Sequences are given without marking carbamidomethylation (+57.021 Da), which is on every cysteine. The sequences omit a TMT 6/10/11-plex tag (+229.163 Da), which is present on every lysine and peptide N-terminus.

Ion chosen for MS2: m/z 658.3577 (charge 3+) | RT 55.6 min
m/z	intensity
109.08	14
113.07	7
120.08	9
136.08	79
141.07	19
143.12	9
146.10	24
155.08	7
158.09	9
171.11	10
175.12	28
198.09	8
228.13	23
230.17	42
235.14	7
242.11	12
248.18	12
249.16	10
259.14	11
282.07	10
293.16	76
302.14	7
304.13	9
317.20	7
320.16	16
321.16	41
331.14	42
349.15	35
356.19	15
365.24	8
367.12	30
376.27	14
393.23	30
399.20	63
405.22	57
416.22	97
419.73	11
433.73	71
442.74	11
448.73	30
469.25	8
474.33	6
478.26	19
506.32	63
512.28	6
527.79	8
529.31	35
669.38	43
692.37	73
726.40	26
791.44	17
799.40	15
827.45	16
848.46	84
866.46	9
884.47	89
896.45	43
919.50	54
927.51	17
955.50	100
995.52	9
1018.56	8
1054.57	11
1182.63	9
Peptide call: YLYGTGAVAGVYLPGSR, probability 99%
PTMs: only the fixed ones; Monoisotopic mass: 1972.0621 Da; Intensity explained: 61%; Cleavages seen: 14 of 16; Organism: Mus musculus; Precursor neutral mass: 1972.051 Da; Order not shown by the fragments: P14-S16
Assignments: y1 175.12 | y4 416.22 | y5 529.31 | y6 692.37 | y7 791.44 | y8 848.46 | y9 919.50 | y10 1018.56 | b1 393.23 | b2 506.32 | b3 669.38 | b4 726.40 | b5 827.45 | b6 884.47 | b7 955.50 | b8 1054.57 | b10 1182.63 | y1-NH3 158.09 | y3-NH3 302.14 | y4-NH3 399.20 | y5-NH3 512.28 | b6-H2O 866.46 | a1 365.24 | a7 927.51 | internal AV-CO 143.12 | internal PG 155.08 | internal AV 171.11 | internal GAV 228.13 | internal PGS 242.11 | internal GVY 320.16 | imm Y 136.08 | tag ion 230.17

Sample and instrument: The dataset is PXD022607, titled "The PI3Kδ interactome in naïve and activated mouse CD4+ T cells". The sample originates from Mus musculus. Sample details: material: CD4+ T cell blasts; extract: streptavidin affinity purification; mixed: p110δ-AviTag vs control pull-down, unstimulated vs TCR-stimulated. For digestion, trypsin was used. Mass spectrometer Q Exactive Plus, fragmentation HCD.